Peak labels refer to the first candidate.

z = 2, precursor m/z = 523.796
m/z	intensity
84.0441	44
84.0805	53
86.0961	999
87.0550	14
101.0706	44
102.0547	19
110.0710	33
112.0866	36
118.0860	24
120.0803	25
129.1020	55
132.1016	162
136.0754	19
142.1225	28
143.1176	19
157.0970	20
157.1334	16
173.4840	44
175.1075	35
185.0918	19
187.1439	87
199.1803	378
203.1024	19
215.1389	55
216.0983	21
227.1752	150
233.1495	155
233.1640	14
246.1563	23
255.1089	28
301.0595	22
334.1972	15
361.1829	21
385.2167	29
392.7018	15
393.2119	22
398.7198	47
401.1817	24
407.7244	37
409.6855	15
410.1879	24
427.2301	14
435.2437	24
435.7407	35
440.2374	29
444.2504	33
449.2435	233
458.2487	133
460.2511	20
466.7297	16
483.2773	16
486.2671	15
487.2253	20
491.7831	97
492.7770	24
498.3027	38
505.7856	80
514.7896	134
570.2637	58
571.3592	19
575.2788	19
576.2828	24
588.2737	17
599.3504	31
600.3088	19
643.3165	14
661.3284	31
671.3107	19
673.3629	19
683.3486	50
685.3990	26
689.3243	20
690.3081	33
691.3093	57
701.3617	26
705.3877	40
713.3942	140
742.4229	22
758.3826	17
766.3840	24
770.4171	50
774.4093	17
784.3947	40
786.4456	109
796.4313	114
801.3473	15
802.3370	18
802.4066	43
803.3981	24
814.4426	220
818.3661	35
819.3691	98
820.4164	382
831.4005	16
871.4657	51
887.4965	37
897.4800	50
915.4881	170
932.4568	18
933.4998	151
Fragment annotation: y1+ +L 132.1016; y2+ +T 233.1495; y3+ +T 334.1972; y6+ +RTN 705.3877; y7+ +D 820.4164; y8+ +I 933.4998; b2+ +II 227.1752; b4+ +DR 498.3027; b5+ +T 599.3504; b6+ +N 713.3942; b7+ +T 814.4426; b7++ 407.7244; b8+ +T 915.4881; b8++ 458.2487; y2-H2O+ 215.1389; y7-H2O+ 802.4066; b7-H2O+ 796.4313; b7-H2O++ 398.7198; b8-H2O+ 897.4800; b8-H2O++ 449.2435; a2+ 199.1803; a5+ 571.3592; a6+ 685.3990; a7+ 786.4456; a8+ 887.4965; parent-H2O++ 514.7896; internal-TT-CO 175.1075; internal-TT-H2O 185.0918; internal-TT 203.1024; internal-TN 216.0983; internal-IDR 385.2167; internal-IDRT 486.2671; internal-DRTN 487.2253; immonium L/I 86.0961; immonium N 87.0550; immonium R-NH3 112.0866
Best match: IIDRTNTTL
Confidence: 99%
Next best: -
Modified residues: none | Molecular formula: C44H79N13O16 | Share of listed intensity explained: 68% | Protein match: Serine/threonine-protein kinase Nek2 (NEK2, P51955) | Position in protein: 74-82 | Taxon: Homo sapiens | Stretches of unproven order: none
Likely interfering peptide: LLQDDVDRA (2+), giving y2+ 246.1563; y3+ 361.1829; y4+ 460.2511; y5+ 575.2788; y6+ 690.3081; y7+ 818.3661

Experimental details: Material from Homo sapiens was analysed. Sample details: run type: fraction series; strain: SK-N-MC expressing HLA-A*02:01; material: cells; health: Ewing sarcoma; treatment: interferon gamma; dose: 100 IU/mL; time: 24 h; extract: HLA class I peptides (bb7.2 immunoprecipitation); fraction: 3. Which protease was used? None; the peptides were measured undigested. Mass spectrometer Orbitrap Fusion, fragmentation HCD.